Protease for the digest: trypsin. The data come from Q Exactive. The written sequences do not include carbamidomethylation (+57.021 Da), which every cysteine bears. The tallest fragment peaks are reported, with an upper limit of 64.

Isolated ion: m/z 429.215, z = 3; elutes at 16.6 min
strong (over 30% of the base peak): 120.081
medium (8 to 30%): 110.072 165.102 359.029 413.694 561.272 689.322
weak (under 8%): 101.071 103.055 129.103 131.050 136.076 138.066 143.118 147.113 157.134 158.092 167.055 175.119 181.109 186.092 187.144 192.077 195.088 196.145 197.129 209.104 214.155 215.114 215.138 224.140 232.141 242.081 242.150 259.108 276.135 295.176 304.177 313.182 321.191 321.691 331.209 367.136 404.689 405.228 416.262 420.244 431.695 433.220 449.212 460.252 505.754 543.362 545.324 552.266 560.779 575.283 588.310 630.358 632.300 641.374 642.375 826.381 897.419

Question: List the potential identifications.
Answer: FQLAHGGDEVGR - 99%

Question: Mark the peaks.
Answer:
101.071 → Imm-Q
110.072 → Imm-H
120.081 → Imm-F
158.092 → y1-NH3
175.119 → y1
181.109 → int AH-CO
195.088 → int HG
209.104 → int AH
214.155 → int QL-CO
215.114 → y2-NH3
232.141 → y2
242.150 → int QL
259.108 → b2-NH3
276.135 → b2
331.209 → y3
367.136 → int HGGD
404.689 → b8-H2O++
413.694 → b8++
449.212 → y9++
460.252 → b4
505.754 → y10++
560.779 → y11-H2O++
561.272 → y11-NH3++
575.283 → y5
632.300 → y6
689.322 → y7
826.381 → b8
897.419 → y9